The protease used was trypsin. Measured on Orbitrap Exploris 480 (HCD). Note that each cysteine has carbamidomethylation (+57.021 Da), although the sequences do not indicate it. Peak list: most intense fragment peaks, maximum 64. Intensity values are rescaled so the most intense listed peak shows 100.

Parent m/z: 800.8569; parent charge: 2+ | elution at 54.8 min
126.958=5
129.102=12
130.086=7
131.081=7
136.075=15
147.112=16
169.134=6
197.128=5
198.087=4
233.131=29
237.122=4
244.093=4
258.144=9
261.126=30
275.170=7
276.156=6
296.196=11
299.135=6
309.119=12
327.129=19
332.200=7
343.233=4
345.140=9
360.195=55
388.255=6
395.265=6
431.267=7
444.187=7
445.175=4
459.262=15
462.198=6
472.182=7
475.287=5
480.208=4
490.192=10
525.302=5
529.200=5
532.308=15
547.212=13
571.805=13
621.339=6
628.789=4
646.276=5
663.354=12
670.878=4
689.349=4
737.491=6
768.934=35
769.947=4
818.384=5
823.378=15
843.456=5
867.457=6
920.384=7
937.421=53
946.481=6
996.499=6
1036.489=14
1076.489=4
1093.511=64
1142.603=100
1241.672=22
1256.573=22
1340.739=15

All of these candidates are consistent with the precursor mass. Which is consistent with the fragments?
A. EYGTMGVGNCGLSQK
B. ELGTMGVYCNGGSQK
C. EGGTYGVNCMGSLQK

C, i.e. EGGTYGVNCMGSLQK. Matched b and y ions stand at 4 for A, 2 for B and 14 for C.

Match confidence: secure
Fragment matches: y_1 147.112, y_2 275.170, y_3 388.255, y_4 475.287, y_5 532.308, y_6 663.354, y_7 823.378, y_8 937.421, y_9 1036.489, y_10 1093.511, y_11 1256.573, y_11(2+) 628.789, b_3 244.093, b_4 345.140, y_1-H2O 129.102, y_1-NH3 130.086, y_2-NH3 258.144, y_10-NH3 1076.489, b_4-H2O 327.129, b_5-H2O 490.192, b_6-H2O 547.212, b_7-H2O 646.276, Imm-Y 136.075
Another precursor seems to contribute: M(ox)IVVPVKEGENIEK, 2+, precursor 800.93. Ions: b_2 261.126, y_2 276.156, b_3 360.195, b_4 459.262, y_6 689.349, y_7 818.384, y_8 946.481, y_10 1142.603, y_11 1241.672, y_12 1340.739